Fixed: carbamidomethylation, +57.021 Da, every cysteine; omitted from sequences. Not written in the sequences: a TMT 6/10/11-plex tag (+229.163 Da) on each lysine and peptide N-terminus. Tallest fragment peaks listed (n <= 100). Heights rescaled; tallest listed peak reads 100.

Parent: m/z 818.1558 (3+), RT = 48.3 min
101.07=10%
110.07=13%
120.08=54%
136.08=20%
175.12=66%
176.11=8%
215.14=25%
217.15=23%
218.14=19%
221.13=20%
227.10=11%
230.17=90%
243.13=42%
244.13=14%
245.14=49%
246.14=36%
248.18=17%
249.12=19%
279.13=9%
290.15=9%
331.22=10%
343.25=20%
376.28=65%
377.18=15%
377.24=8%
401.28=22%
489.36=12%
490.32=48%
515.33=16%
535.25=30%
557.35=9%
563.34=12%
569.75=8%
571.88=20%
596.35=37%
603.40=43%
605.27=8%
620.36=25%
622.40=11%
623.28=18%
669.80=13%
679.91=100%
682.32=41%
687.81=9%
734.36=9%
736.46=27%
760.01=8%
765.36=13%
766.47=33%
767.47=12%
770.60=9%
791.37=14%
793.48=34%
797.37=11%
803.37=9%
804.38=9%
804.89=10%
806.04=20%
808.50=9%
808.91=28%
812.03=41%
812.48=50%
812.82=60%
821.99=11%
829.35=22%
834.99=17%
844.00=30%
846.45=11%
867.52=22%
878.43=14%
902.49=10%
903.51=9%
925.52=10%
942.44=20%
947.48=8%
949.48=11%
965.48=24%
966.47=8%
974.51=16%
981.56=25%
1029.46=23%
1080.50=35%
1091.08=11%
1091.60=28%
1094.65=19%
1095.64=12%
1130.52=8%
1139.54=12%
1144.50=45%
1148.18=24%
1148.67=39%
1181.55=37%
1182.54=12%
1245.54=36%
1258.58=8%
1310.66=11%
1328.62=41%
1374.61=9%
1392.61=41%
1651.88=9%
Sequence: TIKPMLTDLNTYLNK
How sure: very high
PTMs: only the fixed ones
Share of listed intensity explained: 32%
Backbone bonds with an ion: 12 of 14
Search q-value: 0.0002
Taxon: Rattus norvegicus
Precursor neutral mass: 2451.446 Da
Order not fixed by the main ion series: I2-K3, P4-M5
Interpreted peaks: 136.08 is imm Y, 230.17 is whole tag, 331.22 is b1, 376.28 is y1, 401.28 is b3(2+), 490.32 is y2, 515.33 is b5(2+), 571.88 is b6(2+), 603.40 is y3, 622.40 is b7(2+), 679.91 is b8(2+), 736.46 is b9(2+), 766.47 is y4, 793.48 is b10(2+), 812.48 is p-NH3(3+), 834.99 is b11-H2O(2+), 844.00 is b11(2+), 867.52 is y5, 925.52 is b12(2+), 981.56 is y6, 1094.65 is y7, 1651.88 is y12
Further peaks fit a co-eluting peptide: GYLGPEQLPDCLKGCDVVVIPAGVPR (4+, m/z 817.70): 175.12 is y1, 563.34 is b3, 596.35 is y6, 620.36 is b4, 808.50 is y8, 974.51 is b7

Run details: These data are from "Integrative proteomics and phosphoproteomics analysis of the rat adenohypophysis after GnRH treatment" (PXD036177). The biological material was derived from Rattus norvegicus. Recorded for this sample: material: adenohypophysis; multiplexed conditions: negative control and GnRH (gonadorelin) treated. Digestion: trypsin. Setup: Q Exactive HF, HCD.